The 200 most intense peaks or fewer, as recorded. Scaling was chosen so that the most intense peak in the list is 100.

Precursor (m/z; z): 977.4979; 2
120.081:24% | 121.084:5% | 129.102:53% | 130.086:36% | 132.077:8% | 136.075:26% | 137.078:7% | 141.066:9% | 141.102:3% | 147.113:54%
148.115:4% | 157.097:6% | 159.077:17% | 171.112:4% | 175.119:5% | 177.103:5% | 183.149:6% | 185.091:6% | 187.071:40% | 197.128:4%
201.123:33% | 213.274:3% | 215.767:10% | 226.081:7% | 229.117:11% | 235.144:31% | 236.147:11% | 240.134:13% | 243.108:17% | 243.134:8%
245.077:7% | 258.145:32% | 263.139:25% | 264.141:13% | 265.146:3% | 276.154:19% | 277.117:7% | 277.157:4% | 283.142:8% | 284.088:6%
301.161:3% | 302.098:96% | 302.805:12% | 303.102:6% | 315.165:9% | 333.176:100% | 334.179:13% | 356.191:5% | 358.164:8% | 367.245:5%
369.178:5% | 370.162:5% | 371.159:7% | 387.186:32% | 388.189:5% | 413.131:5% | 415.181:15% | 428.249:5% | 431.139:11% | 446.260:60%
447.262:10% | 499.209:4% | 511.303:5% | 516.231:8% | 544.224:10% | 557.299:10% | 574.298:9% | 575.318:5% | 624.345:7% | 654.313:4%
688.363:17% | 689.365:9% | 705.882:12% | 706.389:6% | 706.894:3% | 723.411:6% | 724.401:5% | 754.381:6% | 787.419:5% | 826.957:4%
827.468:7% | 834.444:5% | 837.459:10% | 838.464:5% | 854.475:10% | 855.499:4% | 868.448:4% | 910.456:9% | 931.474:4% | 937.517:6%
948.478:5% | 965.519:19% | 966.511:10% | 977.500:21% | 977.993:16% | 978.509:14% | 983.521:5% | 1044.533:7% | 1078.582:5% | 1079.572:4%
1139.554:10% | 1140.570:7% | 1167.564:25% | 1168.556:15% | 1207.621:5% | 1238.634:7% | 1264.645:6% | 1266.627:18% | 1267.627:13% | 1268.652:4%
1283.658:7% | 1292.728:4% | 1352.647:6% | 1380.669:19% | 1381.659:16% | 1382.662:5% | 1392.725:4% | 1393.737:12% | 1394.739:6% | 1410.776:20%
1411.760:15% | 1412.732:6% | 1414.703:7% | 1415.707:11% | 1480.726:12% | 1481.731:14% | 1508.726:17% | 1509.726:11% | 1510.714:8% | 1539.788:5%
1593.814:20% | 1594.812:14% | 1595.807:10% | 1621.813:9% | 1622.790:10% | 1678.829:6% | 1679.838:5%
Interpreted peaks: 147.113: y1 +K, 276.154: y2 +E, 333.176: y3 +G, 446.260: y4 +L, 688.363: y6 +NQ, 787.419: y7 +V, 1044.533: y9 +QE, 1410.776: y12 +PLR, 705.882: y12^2, 826.957: y14^2 +IE, 187.071: b2 +GE, 302.098: b3 +D, 415.181: b4 +I, 544.224: b5 +E, 910.456: b8 +PLR, 1167.564: b10 +QE, 1266.627: b11 +V, 1380.669: b12 +N, 1508.726: b13 +Q, 1621.813: b14 +L, 1678.829: b15 +G, 129.102: y1-H2O, 130.086: y1-NH3, 258.145: y2-H2O, 315.165: y3-H2O, 428.249: y4-H2O, 557.299: y5-NH3, 1393.737: y12-NH3, 284.088: b3-H2O, 159.077: a2, 387.186: a4, 516.231: a5, 1238.634: a11, 1480.726: a13, 1593.814: a14, 977.500: precursor^2, 171.112: internal LG, 201.123: internal DI-CO, 229.117: internal DI, 243.108: internal NQ, 243.134: internal IE, 245.077: internal ED, 356.191: internal NQL, 367.245: internal PLR, 624.345: internal PLRQE, 723.411: internal PLRQEV, 148.115: y1 isotope, 277.157: y2 isotope, 303.102: b3 isotope, 334.179: y3 isotope, 388.189: a4 isotope, 447.262: y4 isotope, 689.365: y6 isotope, 706.389: y12^2 isotope, 706.894: y12^2 2nd isotope, 977.993: precursor^2 isotope, 1267.627: b11 isotope, 1394.739: y12-NH3 isotope, 1481.731: a13 isotope, 1509.726: b13 isotope, 1594.812: a14 isotope, 1595.807: a14 2nd isotope, 1679.838: b15 isotope
Matches:
  GEDIEPLRQEVNQLGEK, probability 0.99
Modified residues: none
Elemental formula: C82H136N24O31
Precursor mass error: +0.5 ppm
Bonds covered: 12 of 16
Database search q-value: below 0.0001
Protein match: Serine--tRNA ligase (serS, B4EV93)
Organism: Proteus mirabilis

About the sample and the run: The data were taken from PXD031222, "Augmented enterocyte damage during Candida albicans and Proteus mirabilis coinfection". Species listed for the study: Candida albicans and Proteus mirabilis HI4320. Experimental condition: strain: HI4320; medium: KBM cell culture medium; treatment: none (unconditioned medium); time: 5 h. Proteolytic enzyme: trypsin. For these measurements the instrument was Q Exactive HF.